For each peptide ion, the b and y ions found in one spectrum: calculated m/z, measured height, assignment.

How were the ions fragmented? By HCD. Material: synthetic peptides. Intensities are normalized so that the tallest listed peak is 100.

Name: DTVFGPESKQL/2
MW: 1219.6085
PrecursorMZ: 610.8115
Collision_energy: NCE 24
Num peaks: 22
132.102 15 y1
217.082 44 b2
260.160 14 y2
316.150 78 b3
351.195 8 y6^2
379.706 3 y7^2
388.255 10 y3
453.240 34 y8^2
463.219 29 b4
475.287 15 y4
481.235 3 b9^2
502.774 25 y9^2
520.240 19 b5
545.264 17 b10^2
701.383 54 y6
746.336 3 b7
758.404 100 y7
833.368 3 b8
905.473 81 y8
961.463 10 b9
1004.541 8 y9
1089.521 12 b10

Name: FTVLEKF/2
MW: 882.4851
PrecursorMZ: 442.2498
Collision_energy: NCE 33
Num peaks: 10
166.086 17 y1
249.123 40 b2
294.181 100 y2
318.192 2 y5^2
348.192 2 b3
423.224 34 y3
536.308 48 y4
635.376 49 y5
718.413 4 b6
736.424 26 y6

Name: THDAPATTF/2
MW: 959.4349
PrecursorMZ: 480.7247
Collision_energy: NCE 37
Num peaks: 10
166.086 100 y1
239.114 56 b2
261.619 8 b5^2
267.134 38 y2
354.141 57 b3
425.178 96 b4
522.231 9 b5
593.268 16 b6
694.315 3 b7
795.363 3 b8

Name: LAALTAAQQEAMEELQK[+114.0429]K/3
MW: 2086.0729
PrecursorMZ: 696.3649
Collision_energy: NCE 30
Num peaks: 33
147.113 12 y1
185.128 100 b2
256.166 85 b3
369.250 7 b4
389.251 32 y2
470.297 6 b5
510.263 5 y7^2
517.309 26 y3
541.334 8 b6
610.303 2 y9^2
612.372 5 b7
630.393 26 y4
674.332 5 y10^2
738.362 12 y11^2
740.430 3 b8
759.436 30 y5
773.880 29 y12^2
809.399 29 y13^2
859.923 59 y14^2
868.489 2 b9
888.479 40 y6
916.465 19 y15^2
951.983 23 y16^2
987.502 10 y17^2
997.531 5 b10
1019.519 42 y7
1068.568 4 b11
1090.556 43 y8
1219.599 27 y9
1347.657 20 y10
1475.716 6 y11
1546.753 6 y12
1617.790 2 y13

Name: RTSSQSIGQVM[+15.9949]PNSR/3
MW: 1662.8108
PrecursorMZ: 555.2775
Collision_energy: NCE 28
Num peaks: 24
175.119 16 y1
237.127 9 y4^2
262.151 4 y2
324.159 11 b6^2
345.188 3 b3
360.179 4 y6^2
376.194 4 y3
380.701 4 b7^2
409.212 3 b8^2
432.220 7 b4
473.247 100 y4
522.775 4 b10^2
560.279 28 b5
620.282 48 y5
647.311 73 b6
719.350 24 y6
754.362 2 y14^2
760.395 23 b7
817.416 16 b8
847.409 7 y7
904.431 28 y8
945.475 36 b9
1044.543 5 b10
1191.579 2 b11

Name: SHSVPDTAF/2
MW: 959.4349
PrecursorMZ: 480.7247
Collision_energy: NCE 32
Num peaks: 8
166.086 100 y1
225.098 33 b2
237.123 13 y2
312.130 20 b3
411.199 46 b4
623.278 19 b6
724.326 17 b7
795.363 7 b8